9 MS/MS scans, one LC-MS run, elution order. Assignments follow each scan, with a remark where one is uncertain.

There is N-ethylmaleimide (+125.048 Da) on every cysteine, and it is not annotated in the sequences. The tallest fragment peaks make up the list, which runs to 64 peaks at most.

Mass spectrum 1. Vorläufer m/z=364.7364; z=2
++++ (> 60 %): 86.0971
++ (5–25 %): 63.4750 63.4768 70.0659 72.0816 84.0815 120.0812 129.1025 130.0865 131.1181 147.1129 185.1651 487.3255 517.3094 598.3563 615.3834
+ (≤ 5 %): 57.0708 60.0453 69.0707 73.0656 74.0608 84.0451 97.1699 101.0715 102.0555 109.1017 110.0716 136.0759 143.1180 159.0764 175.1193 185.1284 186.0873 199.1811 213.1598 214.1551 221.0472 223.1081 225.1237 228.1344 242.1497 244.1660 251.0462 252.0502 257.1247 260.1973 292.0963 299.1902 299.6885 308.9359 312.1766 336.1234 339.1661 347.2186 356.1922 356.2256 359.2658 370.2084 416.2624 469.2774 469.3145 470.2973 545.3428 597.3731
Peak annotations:
84.0815: imm(K-NH3)
86.0971: imm(L/I)
129.1025: y1-H2O
130.0865: y1-NH3
143.1180: a2
147.1129: y1
185.1284: internal AI
214.1551: a3
228.1344: internal IN
242.1497: b3
244.1660: y4++
260.1973: y2
356.1922: internal GAIN
356.2256: precursor-NH3++
469.2774: b5
469.3145: y4-H2O
470.2973: y4-NH3
487.3255: y4
598.3563: y6-NH3
615.3834: y6
Candidates, best first:
1. LGAINIK	0.40
2. QLGAVIK	0.05
Another sequence also explains some of the peaks.

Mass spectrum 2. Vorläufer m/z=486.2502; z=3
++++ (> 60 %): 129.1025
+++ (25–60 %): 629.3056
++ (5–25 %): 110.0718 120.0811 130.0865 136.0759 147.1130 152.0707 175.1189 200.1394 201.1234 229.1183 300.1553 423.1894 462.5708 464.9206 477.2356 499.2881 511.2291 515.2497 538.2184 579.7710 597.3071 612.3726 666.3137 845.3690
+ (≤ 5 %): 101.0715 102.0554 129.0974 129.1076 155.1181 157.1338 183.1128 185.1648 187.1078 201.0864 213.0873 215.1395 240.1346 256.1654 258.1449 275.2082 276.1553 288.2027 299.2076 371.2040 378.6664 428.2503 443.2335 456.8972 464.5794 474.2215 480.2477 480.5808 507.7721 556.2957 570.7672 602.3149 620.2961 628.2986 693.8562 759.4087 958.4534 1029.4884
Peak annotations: -
Candidates, best first: no peptide assigned

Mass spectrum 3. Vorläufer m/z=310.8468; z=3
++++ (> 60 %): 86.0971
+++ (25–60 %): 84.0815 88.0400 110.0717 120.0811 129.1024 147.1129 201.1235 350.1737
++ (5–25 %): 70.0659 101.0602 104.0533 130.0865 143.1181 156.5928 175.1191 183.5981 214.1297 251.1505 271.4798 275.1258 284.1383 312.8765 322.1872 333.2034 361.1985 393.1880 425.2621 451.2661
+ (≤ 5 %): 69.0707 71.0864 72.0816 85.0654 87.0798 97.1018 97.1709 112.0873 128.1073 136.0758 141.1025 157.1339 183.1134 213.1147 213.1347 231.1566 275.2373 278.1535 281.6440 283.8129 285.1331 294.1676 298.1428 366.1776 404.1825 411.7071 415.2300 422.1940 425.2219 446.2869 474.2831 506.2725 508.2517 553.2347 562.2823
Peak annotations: -
Candidates, best first: unknown

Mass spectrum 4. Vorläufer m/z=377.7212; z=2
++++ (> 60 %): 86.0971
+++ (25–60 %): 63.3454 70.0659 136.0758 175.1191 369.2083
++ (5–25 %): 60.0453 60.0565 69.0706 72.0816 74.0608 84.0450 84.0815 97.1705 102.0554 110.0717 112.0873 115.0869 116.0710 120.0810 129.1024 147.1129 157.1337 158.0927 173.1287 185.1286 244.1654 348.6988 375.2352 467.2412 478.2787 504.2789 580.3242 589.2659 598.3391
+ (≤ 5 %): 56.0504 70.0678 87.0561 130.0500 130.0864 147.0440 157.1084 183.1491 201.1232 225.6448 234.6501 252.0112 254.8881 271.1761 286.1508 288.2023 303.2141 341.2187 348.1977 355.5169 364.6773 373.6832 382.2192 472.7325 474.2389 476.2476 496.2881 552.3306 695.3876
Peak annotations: -
Candidates, best first: not identified

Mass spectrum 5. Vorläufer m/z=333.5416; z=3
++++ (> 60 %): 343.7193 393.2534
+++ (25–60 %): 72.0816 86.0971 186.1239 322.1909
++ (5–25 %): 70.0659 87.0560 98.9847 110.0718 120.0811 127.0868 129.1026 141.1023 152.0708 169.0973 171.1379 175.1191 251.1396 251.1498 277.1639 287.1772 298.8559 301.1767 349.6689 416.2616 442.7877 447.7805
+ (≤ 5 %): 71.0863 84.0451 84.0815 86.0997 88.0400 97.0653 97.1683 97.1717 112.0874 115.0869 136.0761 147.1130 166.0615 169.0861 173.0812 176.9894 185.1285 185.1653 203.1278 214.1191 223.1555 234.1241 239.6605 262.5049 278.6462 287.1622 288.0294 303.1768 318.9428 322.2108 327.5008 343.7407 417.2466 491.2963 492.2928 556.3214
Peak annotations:
72.0816: imm(V)
84.0451: imm(E-H2O)
86.0971: imm(L/I)
87.0560: a1
112.0874: imm(R-NH3)
175.1191: y1
186.1239: a2
214.1191: b2
262.5049: y6+++
287.1772: y4++
343.7193: y5++
393.2534: y6++
417.2466: y3
442.7877: y7++
556.3214: y4-NH3
Candidates, best first:
1. NVVLRLER	0.95
Modified residues: none; Monoisotopic mass: 997.6033 Da; Bond coverage: 6 of 7; Stretches of unproven order: L6-E7

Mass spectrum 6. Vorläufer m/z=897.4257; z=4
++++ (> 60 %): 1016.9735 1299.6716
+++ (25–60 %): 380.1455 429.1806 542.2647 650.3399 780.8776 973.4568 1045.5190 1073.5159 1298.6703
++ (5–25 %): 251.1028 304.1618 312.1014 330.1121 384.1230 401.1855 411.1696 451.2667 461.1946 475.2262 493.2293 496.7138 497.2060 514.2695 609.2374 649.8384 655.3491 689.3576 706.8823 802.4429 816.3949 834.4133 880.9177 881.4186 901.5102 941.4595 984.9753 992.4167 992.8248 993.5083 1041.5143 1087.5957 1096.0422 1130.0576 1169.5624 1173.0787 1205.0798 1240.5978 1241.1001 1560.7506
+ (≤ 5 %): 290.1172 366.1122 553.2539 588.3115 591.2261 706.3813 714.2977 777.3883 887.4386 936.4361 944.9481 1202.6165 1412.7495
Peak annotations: -
Candidates, best first: no peptide assigned

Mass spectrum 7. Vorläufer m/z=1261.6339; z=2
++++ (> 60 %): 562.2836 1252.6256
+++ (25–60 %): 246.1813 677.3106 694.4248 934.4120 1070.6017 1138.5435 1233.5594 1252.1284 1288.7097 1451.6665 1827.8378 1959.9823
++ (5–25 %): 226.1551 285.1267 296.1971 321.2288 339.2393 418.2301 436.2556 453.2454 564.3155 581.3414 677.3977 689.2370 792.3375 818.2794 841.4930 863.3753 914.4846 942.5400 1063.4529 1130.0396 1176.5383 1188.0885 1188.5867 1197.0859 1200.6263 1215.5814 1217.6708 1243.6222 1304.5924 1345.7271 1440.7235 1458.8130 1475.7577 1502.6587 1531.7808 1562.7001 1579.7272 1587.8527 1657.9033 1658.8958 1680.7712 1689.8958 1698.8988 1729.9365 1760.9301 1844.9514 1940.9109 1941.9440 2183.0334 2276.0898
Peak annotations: -
Candidates, best first: none found

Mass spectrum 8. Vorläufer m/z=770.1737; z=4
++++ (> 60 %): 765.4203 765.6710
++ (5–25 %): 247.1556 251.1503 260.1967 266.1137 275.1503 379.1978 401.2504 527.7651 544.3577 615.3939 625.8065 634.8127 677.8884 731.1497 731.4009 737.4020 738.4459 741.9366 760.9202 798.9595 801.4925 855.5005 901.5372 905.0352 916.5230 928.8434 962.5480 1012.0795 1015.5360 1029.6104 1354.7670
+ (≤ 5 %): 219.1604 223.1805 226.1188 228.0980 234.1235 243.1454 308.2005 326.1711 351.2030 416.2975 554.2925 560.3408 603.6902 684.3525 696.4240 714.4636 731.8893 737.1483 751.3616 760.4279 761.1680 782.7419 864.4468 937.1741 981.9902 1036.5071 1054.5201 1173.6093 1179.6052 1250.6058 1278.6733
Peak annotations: -
Candidates, best first: none found

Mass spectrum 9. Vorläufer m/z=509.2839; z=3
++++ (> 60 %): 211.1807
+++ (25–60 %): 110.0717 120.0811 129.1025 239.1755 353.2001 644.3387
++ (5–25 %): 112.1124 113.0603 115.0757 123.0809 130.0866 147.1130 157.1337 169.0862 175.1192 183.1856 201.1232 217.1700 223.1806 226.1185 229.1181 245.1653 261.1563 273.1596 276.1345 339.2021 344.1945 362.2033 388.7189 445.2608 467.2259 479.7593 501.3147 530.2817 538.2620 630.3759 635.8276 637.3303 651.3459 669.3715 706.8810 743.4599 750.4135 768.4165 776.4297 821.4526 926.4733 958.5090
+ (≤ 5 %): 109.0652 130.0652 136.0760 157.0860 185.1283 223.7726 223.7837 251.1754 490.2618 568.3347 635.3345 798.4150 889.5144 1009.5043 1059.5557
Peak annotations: -
Candidates, best first: not identified

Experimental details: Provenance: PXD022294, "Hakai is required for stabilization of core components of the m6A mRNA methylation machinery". Taxon: Drosophila melanogaster. Sample conditions: strain: S2R+; material: cells; genotype: control knockdown (lacZ dsRNA). Proteolytic enzyme: trypsin. The instrument was Q Exactive Plus, and the fragmentation method was HCD.